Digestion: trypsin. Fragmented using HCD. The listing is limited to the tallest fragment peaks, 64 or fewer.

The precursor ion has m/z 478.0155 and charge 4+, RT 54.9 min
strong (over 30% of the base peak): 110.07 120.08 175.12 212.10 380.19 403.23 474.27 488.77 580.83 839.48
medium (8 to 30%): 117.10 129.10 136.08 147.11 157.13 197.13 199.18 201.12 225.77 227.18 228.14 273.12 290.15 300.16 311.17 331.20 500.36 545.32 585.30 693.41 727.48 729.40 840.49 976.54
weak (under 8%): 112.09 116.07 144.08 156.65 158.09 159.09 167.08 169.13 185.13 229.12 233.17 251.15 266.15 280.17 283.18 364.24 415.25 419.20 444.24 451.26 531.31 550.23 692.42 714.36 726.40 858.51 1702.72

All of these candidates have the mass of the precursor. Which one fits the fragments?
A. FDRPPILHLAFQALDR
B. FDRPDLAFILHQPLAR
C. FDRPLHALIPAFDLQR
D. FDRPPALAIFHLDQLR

Candidate A.

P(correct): 99%
Fragment matches: 175.12 = y1, 290.15 = y2, 403.23 = y3, 474.27 = y4, 419.20 = b3, 726.40 = b6, 839.48 = b7, 976.54 = b8, 488.77 = b8++, 545.32 = b9++, 580.83 = b10++, 158.09 = y1-NH3, 273.12 = y2-NH3, 229.12 = y4-NH3++, 585.30 = y5-NH3, 157.13 = int(LA-CO), 185.13 = int(LA), 199.18 = int(IL-CO), 227.18 = int(IL), 251.15 = int(LH), 300.16 = int(ALD), 364.24 = int(ILH), 110.07 = immonium H, 112.09 = immonium R-NH3, 120.08 = immonium F